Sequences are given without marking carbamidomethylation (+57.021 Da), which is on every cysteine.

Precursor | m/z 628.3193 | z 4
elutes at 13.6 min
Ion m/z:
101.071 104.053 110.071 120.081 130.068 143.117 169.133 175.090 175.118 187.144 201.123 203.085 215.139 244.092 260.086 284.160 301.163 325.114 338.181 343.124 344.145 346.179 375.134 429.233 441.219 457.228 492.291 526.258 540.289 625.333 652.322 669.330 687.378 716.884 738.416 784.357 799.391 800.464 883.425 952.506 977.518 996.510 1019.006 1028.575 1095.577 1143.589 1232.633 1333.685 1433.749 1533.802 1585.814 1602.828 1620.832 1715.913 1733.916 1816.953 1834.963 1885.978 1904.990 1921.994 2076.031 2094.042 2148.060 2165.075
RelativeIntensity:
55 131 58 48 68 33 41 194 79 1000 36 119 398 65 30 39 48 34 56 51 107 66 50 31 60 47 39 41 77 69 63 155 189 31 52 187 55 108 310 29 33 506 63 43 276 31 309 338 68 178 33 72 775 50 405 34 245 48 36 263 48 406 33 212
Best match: TLMAGDSTLSTVTHVIVDEVHER - 99%
Intensity explained: 84%
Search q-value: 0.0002
Measured neutral mass: 2509.248 Da
Fragment ions: imm(M) = 104.053, imm(H) = 110.071, int(MA-CO) = 175.090, y1 = 175.118, a2 = 187.144, int(LS) = 201.123, int(MA) = 203.085, b2 = 215.139, int(AGD) = 244.092, int(GDS) = 260.086, int(VTH) = 338.181, int(VDE) = 344.145, b3 = 346.179, int(MAGD) = 375.134, y3 = 441.219, int(IVDE) = 457.228, y4 = 540.289, y5 = 669.330, y12^2+ = 716.884, y6 = 784.357, y7 = 883.425, y8 = 996.510, y18^2+ = 1019.006, y9 = 1095.577, y10 = 1232.633, y11 = 1333.685, y13 = 1533.802, y14-H2O = 1602.828, y14 = 1620.832, y15-H2O = 1715.913, y15 = 1733.916, y16-H2O = 1816.953, y16 = 1834.963, y17 = 1921.994, y19-H2O = 2076.031, y19 = 2094.042, y20-NH3 = 2148.060, y20 = 2165.075

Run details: Digest: trypsin. Tandem mass spectra were obtained on Orbitrap Fusion Lumos.